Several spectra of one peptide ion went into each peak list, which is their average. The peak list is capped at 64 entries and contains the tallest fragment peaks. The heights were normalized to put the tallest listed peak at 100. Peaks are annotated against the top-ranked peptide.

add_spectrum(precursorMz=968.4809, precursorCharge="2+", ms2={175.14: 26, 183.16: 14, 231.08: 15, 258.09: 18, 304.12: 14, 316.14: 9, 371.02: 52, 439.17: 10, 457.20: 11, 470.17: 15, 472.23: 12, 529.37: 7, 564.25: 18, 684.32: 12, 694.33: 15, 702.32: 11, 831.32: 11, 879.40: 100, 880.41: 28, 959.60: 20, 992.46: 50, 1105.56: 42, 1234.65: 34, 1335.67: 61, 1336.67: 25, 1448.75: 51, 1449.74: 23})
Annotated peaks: 175.14 is y1; 231.08 is b2; 304.12 is y2; 371.02 is b4-H2O; 470.17 is b5-H2O; 529.37 is b10++; 564.25 is y4; 684.32 is b7-H2O; 702.32 is b7; 831.32 is b8; 879.40 is y7; 880.41 is y7 isotope; 959.60 is parent-H2O++; 992.46 is y8; 1105.56 is y9; 1234.65 is y10; 1335.67 is y11; 1336.67 is y11 isotope; 1448.75 is y12; 1449.74 is y12 isotope
Putative peptide: DDSAVLTELLGEEFLER (99%)
Mods: none; Bonds covered: 10 of 16; Order taken from the database: S3-V5, G11-E13, F14-L15

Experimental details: The sample was prepared from Zea mays. The technique used to fragment the peptides was HCD. Low-resolution MS/MS; allow 0.5 m/z on fragment masses.